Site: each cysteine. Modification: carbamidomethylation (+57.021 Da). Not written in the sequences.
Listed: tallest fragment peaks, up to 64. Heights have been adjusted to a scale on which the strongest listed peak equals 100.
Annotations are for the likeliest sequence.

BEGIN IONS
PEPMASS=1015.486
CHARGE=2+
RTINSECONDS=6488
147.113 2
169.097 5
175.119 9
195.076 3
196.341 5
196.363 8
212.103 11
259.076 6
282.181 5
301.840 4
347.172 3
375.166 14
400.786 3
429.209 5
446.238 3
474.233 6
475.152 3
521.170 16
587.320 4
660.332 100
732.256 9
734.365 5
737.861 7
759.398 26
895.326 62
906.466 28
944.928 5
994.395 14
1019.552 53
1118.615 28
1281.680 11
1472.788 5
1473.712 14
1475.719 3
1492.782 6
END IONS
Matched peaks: 175.12 is y1 | 660.33 is y6 | 759.40 is y7 | 906.47 is y8 | 1019.55 is y9 | 1118.62 is y10 | 1281.68 is y11 | 1492.78 is y13 | 212.10 is b2-CH4SO | 259.08 is b2-NH3 | 521.17 is b4-NH3 | 895.33 is b7-NH3 | 994.40 is b8-NH3 | 375.17 is int PNY | 474.23 is int PNYV | 587.32 is int PNYVL
Best match: QM(ox)FDPNYVLFVPVSSDR, probability 0.99
Modifications: oxidation on M2
Molecular formula: C92H136N22O28S
Explained intensity: 80%
Bonds covered: 8 of 16
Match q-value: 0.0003
From protein: HECT-type E3 ubiquitin transferase (SMACR_06263, A0A8S8ZDN5)
Position in protein: 3691-3707
Protein's organism: Sordaria macrospora
Precursor neutral mass: 2028.957 Da

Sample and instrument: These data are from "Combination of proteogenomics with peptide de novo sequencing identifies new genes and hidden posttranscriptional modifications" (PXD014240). Source species: Sordaria macrospora. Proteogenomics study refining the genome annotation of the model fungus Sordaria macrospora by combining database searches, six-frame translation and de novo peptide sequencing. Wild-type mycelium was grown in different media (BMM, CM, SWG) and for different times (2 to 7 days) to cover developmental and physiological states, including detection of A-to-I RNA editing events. Proteins were cut into peptides with trypsin.